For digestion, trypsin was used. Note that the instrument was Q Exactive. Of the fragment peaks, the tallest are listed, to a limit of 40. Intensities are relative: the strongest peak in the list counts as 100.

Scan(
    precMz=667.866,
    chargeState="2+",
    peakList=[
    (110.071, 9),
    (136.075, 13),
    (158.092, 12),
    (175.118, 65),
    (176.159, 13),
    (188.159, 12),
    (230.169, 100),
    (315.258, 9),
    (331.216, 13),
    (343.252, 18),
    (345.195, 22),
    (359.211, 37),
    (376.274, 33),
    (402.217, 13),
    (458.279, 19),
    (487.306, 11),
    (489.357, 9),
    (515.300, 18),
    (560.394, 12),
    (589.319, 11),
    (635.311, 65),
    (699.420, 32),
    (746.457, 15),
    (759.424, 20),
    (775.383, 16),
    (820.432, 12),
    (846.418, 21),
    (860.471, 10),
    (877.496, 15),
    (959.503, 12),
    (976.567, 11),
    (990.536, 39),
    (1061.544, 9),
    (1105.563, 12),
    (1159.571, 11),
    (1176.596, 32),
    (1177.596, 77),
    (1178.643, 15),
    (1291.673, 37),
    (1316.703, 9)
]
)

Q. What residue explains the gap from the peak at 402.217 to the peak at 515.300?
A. Taking the difference yields 113.083, in agreement with leucine or isoleucine (L/I), residue mass 113.084.

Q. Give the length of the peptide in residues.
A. 10 residues long.

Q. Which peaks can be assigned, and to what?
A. {"y1": 175.12, "y7": 820.43, "y9": 990.54, "b1": 345.20, "b2": 402.22, "b3": 515.30, "b5": 759.42, "b6": 860.47, "b8": 1061.54, "y1-NH3": 158.09, "a3": 487.31, "intact tag": 230.17}

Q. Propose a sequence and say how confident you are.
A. (+229.16)-DGIMLTSNVR
Probability correct: 99%

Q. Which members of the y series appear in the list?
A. y1, y7 and y9.

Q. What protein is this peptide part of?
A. non-specific serine/threonine protein kinase (NEMVEDRAFT_v1g135193, A7SWE1), residues 545 to 554.

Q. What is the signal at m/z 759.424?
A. The peak at m/z 759.424 is assigned to b5, which represents the first 5 residues (DGIML), charge 1+.

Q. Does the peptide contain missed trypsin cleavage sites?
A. None were missed.